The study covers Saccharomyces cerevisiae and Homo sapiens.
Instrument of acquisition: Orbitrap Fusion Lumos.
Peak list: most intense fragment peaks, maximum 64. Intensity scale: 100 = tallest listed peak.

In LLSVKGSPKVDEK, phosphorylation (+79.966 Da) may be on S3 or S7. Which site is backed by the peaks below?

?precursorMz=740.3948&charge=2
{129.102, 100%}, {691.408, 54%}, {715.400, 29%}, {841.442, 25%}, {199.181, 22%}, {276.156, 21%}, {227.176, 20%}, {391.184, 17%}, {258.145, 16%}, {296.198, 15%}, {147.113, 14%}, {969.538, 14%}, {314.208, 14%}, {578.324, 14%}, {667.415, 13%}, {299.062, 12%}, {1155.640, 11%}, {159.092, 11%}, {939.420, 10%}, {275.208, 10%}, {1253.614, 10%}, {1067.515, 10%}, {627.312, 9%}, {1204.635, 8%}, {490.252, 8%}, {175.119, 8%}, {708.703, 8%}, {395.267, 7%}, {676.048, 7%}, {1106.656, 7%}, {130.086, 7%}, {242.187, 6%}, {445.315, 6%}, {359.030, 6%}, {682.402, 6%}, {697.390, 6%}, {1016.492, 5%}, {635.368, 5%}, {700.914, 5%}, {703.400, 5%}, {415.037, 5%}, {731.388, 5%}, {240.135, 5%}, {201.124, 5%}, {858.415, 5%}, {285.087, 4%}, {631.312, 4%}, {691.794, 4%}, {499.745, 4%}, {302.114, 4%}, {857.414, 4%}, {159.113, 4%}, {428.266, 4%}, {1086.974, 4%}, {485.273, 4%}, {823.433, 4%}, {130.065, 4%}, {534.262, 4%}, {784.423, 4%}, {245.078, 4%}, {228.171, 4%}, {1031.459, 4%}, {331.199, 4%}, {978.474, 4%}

The site turns out to be S7: LLSVKGS(+79.97)PKVDEK. Putting the modification on S7 matches b3 at 314.208, y8 at 939.420 and y9 at 1067.515; putting it on S3 does not.

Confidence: 0.99
Fragment matches:
| m/z | ion |
|---|---|
| 129.102 | y1-H2O |
| 130.086 | y1-NH3 |
| 147.113 | y1 |
| 199.181 | a2 |
| 201.124 | int(LS) |
| 227.176 | b2 |
| 228.171 | int(VK) |
| 245.078 | int(DE) |
| 258.145 | y2-H2O |
| 276.156 | y2 |
| 296.198 | b3-H2O |
| 314.208 | b3 |
| 391.184 | y3 |
| 395.267 | b4-H2O |
| 485.273 | y9-H3PO4^2+ |
| 490.252 | y4 |
| 534.262 | y9^2+ |
| 578.324 | y11-H3PO4^2+ |
| 627.312 | y11^2+ |
| 667.415 | b7-H3PO4 |
| 691.408 | parent-H3PO4^2+ |
| 697.390 | y6-H2O |
| 715.400 | y6 |
| 731.388 | parent-H2O^2+ |
| 784.423 | y7-H3PO4 |
| 841.442 | y8-H3PO4 |
| 939.420 | y8 |
| 969.538 | y9-H3PO4 |
| 1067.515 | y9 |
| 1106.656 | b11-H3PO4 |
| 1155.640 | y11-H3PO4 |
| 1204.635 | b11 |
| 1253.614 | y11 |